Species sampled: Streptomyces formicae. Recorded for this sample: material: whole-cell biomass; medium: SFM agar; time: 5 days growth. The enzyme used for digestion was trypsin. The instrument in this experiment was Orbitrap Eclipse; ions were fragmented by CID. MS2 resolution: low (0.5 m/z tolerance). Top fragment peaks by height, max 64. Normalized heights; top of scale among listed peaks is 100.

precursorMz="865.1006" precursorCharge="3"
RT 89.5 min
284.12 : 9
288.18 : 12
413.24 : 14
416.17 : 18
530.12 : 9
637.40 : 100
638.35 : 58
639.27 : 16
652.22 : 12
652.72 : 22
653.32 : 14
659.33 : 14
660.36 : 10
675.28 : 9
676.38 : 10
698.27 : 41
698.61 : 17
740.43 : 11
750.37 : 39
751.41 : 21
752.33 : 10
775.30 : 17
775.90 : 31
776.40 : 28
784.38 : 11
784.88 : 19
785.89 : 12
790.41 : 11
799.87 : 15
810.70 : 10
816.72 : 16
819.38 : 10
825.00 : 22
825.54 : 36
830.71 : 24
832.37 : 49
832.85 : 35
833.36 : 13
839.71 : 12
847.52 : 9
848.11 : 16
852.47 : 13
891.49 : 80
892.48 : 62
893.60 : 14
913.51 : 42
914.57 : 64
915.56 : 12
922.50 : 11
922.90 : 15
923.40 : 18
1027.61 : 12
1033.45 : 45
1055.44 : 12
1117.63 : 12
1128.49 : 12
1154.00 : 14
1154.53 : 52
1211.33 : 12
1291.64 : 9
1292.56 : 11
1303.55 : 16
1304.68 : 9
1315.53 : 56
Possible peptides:
  [+304.2071]-PGSESEPWEYTLYIPHDLR [90%]
PTMs: a TMTpro tag on the N-terminus
Elemental formula: C113[13C]7H174N26[15N]2O36
Monoisotopic mass: 2592.2821 Da
Error: -0.8 ppm
Share of listed intensity explained: 27%
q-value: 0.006
Stretches of unproven order: P1-E4, S5-E6, P7-E9, Y10-T11, H16-D17, L18-R19
Peak annotations: 288.18 = y2, 637.40 = y5, 750.37 = y6, 913.51 = y7, 675.28 = b4, 891.49 = b6, 1303.55 = b9, 652.72 = b9++, 784.38 = b11++, 922.90 = b13++, 1027.61 = b15++, 1154.00 = b17++, 751.41 = y6 M+1, 1304.68 = b9 M+1